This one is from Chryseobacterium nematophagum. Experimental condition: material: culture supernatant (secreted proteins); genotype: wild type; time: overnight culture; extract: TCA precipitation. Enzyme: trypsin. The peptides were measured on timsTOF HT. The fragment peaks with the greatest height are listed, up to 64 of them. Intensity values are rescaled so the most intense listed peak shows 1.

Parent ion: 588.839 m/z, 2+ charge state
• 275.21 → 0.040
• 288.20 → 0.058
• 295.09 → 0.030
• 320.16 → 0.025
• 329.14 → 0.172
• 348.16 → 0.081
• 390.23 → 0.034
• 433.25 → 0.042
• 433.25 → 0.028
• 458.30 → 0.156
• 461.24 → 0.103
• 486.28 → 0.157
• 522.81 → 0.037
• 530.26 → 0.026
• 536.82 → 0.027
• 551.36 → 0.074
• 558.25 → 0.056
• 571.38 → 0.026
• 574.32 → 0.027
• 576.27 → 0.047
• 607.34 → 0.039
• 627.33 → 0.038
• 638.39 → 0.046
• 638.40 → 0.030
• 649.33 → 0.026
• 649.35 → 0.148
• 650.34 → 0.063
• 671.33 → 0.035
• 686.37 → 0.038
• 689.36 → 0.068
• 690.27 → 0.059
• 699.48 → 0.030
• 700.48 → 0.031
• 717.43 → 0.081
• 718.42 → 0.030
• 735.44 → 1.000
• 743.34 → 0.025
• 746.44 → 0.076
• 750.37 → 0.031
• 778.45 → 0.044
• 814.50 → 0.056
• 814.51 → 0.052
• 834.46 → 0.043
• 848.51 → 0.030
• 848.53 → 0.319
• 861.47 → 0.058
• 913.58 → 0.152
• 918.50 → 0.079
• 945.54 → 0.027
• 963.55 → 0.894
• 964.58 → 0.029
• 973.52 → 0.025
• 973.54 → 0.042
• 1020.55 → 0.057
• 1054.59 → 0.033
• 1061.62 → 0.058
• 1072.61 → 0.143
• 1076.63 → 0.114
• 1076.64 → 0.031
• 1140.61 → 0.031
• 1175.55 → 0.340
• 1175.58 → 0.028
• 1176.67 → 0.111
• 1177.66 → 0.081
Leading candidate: NVDLPSYLKK (99%)
Elemental formula: C54H89N13O16 | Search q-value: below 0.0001 | Observed mass: 1175.663 Da | Stretches of unproven order: N1-V2, Y7-L8
Fragment matches:
• 275.21 → 0.040 [y2]
• 288.20 → 0.058 [none]
• 295.09 → 0.030 [none]
• 320.16 → 0.025 [none]
• 329.14 → 0.172 [b3]
• 348.16 → 0.081 [internal PSY]
• 390.23 → 0.034 [none]
• 433.25 → 0.042 [none]
• 433.25 → 0.028 [none]
• 458.30 → 0.156 [none]
• 461.24 → 0.103 [internal LPSY]
• 486.28 → 0.157 [none]
• 522.81 → 0.037 [y9-H2O 2+]
• 530.26 → 0.026 [none]
• 536.82 → 0.027 [none]
• 551.36 → 0.074 [y4]
• 558.25 → 0.056 [none]
• 571.38 → 0.026 [none]
• 574.32 → 0.027 [none]
• 576.27 → 0.047 [none]
• 607.34 → 0.039 [none]
• 627.33 → 0.038 [none]
• 638.39 → 0.046 [y5]
• 638.40 → 0.030 [none]
• 649.33 → 0.026 [none]
• 649.35 → 0.148 [none]
• 650.34 → 0.063 [none]
• 671.33 → 0.035 [none]
• 686.37 → 0.038 [none]
• 689.36 → 0.068 [none]
• 690.27 → 0.059 [none]
• 699.48 → 0.030 [none]
• 700.48 → 0.031 [none]
• 717.43 → 0.081 [y6-H2O]
• 718.42 → 0.030 [y6-NH3]
• 735.44 → 1.000 [y6]
• 743.34 → 0.025 [none]
• 746.44 → 0.076 [none]
• 750.37 → 0.031 [none]
• 778.45 → 0.044 [none]
• 814.50 → 0.056 [none]
• 814.51 → 0.052 [none]
• 834.46 → 0.043 [none]
• 848.51 → 0.030 [none]
• 848.53 → 0.319 [y7]
• 861.47 → 0.058 [none]
• 913.58 → 0.152 [none]
• 918.50 → 0.079 [none]
• 945.54 → 0.027 [y8-H2O]
• 963.55 → 0.894 [y8]
• 964.58 → 0.029 [none]
• 973.52 → 0.025 [none]
• 973.54 → 0.042 [none]
• 1020.55 → 0.057 [none]
• 1054.59 → 0.033 [none]
• 1061.62 → 0.058 [none]
• 1072.61 → 0.143 [none]
• 1076.63 → 0.114 [none]
• 1076.64 → 0.031 [none]
• 1140.61 → 0.031 [none]
• 1175.55 → 0.340 [none]
• 1175.58 → 0.028 [none]
• 1176.67 → 0.111 [precursor]
• 1177.66 → 0.081 [none]
Looks chimeric with: VYVDKIPTLK, charge 2, m/z 588.36; its peaks: y4 458.30, y6 699.48, y7 814.50, y8 913.58, y9 1076.64